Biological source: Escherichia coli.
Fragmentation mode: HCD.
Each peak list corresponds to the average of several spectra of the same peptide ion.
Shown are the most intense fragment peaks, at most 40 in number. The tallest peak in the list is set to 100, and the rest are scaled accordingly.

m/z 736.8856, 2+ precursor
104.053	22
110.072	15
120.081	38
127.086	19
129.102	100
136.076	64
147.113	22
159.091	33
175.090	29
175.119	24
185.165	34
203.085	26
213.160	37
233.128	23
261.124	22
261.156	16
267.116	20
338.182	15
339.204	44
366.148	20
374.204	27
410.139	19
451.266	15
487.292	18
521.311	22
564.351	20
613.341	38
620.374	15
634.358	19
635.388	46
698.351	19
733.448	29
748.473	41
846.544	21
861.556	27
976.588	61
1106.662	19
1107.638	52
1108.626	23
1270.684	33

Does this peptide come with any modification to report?
Negative.

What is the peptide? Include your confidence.
  AMYMDLLALLYR [almost certain]

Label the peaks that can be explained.
175.119 -> y1, 338.182 -> y2, 451.266 -> y3, 564.351 -> y4, 635.388 -> y5, 748.473 -> y6, 861.556 -> y7, 976.588 -> y8, 1270.684 -> y10, 203.085 -> b2, 366.148 -> b3, 175.090 -> a2, 410.139 -> int YMD, 104.053 -> Imm-M, 136.076 -> Imm-Y

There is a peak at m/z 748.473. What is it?
Peak m/z 748.473 -> y6: the last 6 residues (LALLYR), charge 1+.

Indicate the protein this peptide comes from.
Motility protein A (motA, P09348), residues 73 to 84.

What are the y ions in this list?
y1, y2, y3, y4, y5, y6, y7, y8 and y10.